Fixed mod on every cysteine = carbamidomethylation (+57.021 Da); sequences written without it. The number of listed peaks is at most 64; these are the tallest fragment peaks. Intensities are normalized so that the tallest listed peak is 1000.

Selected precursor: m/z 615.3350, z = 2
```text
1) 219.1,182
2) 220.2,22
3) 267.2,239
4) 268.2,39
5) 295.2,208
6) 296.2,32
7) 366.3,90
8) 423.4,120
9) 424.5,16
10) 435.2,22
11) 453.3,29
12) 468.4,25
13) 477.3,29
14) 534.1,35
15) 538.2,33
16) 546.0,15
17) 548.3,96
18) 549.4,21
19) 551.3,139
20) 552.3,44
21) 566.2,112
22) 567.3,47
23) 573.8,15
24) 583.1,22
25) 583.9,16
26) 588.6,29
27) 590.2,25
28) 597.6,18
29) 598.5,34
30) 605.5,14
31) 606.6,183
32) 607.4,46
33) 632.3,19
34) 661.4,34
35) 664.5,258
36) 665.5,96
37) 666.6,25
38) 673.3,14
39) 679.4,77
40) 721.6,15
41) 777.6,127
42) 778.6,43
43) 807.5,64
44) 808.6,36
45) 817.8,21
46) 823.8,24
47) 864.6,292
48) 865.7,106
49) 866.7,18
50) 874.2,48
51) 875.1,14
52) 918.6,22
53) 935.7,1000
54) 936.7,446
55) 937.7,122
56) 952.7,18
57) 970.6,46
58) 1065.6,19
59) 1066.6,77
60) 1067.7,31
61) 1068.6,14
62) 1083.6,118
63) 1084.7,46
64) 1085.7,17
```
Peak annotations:
- y3, 423.4
- y4, 551.3
- y5, 664.5
- y6, 777.6
- y7, 864.6
- y8, 935.7
- y8²⁺, 468.4
- b2, 295.2
- b3, 366.3
- b4, 453.3
- b5, 566.2
- b6, 679.4
- b7, 807.5
- b8, 970.6
- b9, 1083.6
- y8-NH3, 918.6
- b4-H2O, 435.2
- b5-H2O, 548.3
- b6-H2O, 661.4
- b9-H2O, 1065.6
- a2, 267.2
- parent-H2O²⁺, 606.6
- y3 iso1, 424.5
- b5-H2O iso1, 549.4
- y4 iso1, 552.3
- b5 iso1, 567.3
- y5 iso1, 665.5
- y6 iso1, 778.6
- b7 iso1, 808.6
- y7 iso1, 865.7
- y8 iso1, 936.7
- b9 iso1, 1084.7
Putative peptide: YMASLLQYLK
Probability: 99%
Close rivals: nothing close
Mods: none; Calculated mass: 1228.6526 Da; Precursor error: +2.3 ppm; Matched intensity: 80%; Bond coverage: 8 of 9; Observed mass: 1228.655 Da; Order taken from the database: Y1-M2

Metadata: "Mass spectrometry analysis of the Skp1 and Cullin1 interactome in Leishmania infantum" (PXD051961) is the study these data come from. The specimen is from Leishmania infantum. Cleaved with trypsin. Instrument: LTQ Orbitrap Velos (fragmentation by CID). Fragments were measured at unit resolution, so match them within 0.5 m/z.